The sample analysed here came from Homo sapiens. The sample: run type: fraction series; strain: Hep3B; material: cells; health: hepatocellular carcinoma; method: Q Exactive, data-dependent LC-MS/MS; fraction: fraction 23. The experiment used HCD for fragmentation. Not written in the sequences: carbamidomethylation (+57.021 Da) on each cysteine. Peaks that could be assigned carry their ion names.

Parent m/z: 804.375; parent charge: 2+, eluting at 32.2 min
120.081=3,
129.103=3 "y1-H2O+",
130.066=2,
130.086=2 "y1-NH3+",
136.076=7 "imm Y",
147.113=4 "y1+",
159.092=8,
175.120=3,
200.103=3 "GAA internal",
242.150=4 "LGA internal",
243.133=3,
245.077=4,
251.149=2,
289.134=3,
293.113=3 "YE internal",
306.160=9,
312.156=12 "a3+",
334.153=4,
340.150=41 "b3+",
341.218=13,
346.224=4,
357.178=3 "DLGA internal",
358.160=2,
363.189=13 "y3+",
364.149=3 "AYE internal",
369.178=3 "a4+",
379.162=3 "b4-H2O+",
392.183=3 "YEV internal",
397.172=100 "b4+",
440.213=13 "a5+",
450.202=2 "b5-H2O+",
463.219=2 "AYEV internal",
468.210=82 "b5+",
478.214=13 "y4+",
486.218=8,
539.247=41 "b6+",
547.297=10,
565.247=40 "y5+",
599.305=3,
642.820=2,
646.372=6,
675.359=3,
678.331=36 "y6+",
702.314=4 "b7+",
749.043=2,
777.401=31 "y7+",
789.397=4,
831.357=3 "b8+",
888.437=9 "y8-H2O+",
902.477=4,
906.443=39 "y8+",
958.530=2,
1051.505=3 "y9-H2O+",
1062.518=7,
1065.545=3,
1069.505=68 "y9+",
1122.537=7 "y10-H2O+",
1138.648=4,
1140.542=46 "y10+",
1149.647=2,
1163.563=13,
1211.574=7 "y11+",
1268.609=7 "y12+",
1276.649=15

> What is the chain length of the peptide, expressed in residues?
15 residues.

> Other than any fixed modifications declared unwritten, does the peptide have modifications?
Yes. Reportable: cyclisation to pyroglutamate on the N-terminus.

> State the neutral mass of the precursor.
It is 1606.735 Da, since (m/z − 1.00728) × 2 gives that value.

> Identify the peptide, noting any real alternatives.
(pyro)-QDLGAAYEVLSDSEK
Assignment confidence: almost certain, 99%

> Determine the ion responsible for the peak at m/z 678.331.
Ion y6+ is the peak at m/z 678.331: the last 6 residues (LSDSEK), charge 1+.

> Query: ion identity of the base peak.
m/z 397.172 represents b4+, namely the first 4 residues (QDLG), charge 1+.